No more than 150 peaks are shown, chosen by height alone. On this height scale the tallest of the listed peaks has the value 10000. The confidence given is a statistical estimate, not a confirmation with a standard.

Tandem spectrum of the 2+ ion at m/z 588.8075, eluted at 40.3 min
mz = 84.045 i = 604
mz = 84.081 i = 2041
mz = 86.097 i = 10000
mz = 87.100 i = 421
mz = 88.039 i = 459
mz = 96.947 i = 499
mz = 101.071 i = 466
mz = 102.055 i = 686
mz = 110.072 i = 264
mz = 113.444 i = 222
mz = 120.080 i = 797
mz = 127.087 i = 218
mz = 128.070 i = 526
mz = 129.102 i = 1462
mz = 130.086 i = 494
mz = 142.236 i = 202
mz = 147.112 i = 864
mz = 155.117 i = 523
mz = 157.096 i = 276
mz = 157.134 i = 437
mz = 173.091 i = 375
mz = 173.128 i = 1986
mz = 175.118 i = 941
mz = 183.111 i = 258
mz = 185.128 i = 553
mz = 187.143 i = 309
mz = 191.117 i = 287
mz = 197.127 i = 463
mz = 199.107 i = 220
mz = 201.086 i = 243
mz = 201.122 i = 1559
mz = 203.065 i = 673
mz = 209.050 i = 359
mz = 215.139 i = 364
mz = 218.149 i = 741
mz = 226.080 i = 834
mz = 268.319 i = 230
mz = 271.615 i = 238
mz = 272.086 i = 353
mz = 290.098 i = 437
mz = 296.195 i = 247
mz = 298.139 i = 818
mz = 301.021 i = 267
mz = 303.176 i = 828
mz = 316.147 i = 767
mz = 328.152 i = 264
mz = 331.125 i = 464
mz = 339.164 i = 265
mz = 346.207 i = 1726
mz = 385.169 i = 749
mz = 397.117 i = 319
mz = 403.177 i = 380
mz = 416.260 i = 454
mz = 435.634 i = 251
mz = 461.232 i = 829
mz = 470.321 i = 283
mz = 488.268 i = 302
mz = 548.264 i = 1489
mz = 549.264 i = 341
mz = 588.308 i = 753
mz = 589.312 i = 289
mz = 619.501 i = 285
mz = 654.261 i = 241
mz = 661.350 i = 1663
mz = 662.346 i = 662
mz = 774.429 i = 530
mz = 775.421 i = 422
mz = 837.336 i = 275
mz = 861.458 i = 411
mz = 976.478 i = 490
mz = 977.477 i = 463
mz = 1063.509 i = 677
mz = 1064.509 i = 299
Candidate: LSDSLLSN[Deamidated]GAAK
Posterior probability: 99%
Modifications: deamidation on N8
Formula: C49H85N13O20
Matched intensity: 66%
Bonds covered: 10 of 11
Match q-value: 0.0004
Order not fixed by the main ion series: G9-A10
Fragment ions:
y1: 147.11
y2: 218.15
y4: 346.21
y5: 461.23
y6: 548.26
y7: 661.35
y8: 774.43
y9: 861.46
y10: 976.48
y11: 1063.51
b2: 201.12
b3: 316.15
b4: 403.18
y1-H2O: 129.10
y1-NH3: 130.09
b2-H2O: 183.11
b3-H2O: 298.14
b4-H2O: 385.17
a2: 173.13
internal SD: 203.07
internal SDS-H2O: 272.09
internal SDS: 290.10
internal SN[Deamidated]GA: 331.13
imm K-NH3: 84.08
imm L/I: 86.10
imm D: 88.04
imm L/I isotope: 87.10
y6 isotope: 549.26
y10 isotope: 977.48
y11 isotope: 1064.51

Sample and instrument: Species sampled: Nitrospira moscoviensis. Experimental condition: run type: fraction series; strain: M-1; genome: NZ_CP011801.1; material: cells; medium: NOB mineral salts medium with nitrite; setting: membrane bioreactor, steady state; extract: soluble protein fraction, high pH reversed-phase fractionated; fraction: high pH fraction 2. Cleaved with trypsin. MS/MS acquired on Q Exactive.